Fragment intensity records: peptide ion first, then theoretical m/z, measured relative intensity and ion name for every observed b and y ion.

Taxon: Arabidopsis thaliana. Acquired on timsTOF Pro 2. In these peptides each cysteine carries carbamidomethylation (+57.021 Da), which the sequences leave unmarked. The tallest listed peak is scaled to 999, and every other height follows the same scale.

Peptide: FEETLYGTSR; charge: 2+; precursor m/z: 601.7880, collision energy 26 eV
277.118 323 b2
406.161 391 b3
420.220 999 y4
507.209 425 b4
583.283 652 y5
620.293 31 b5
696.367 581 y6
783.356 391 b6
797.415 442 y7
840.377 330 b7
926.458 530 y8
1028.457 112 b9
1055.500 68 y9

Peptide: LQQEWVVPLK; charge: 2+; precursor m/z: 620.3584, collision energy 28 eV
357.250 583 y3
370.208 555 b3
555.386 999 y5
741.466 638 y6
870.508 342 y7
883.467 176 b7
998.567 444 y8
1126.625 786 y9

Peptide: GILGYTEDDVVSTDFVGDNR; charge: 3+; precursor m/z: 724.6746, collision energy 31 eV
341.218 916 b4
461.210 999 y4
462.215 774 y8²⁺
504.282 583 b5
560.279 824 y5
605.329 624 b6
707.347 624 y6
822.374 666 y7
923.422 383 y8
964.426 483 b9
1010.454 699 y9
1063.494 208 b10
1109.522 591 y10
1162.563 250 b11
1249.595 641 b12
1323.618 433 y12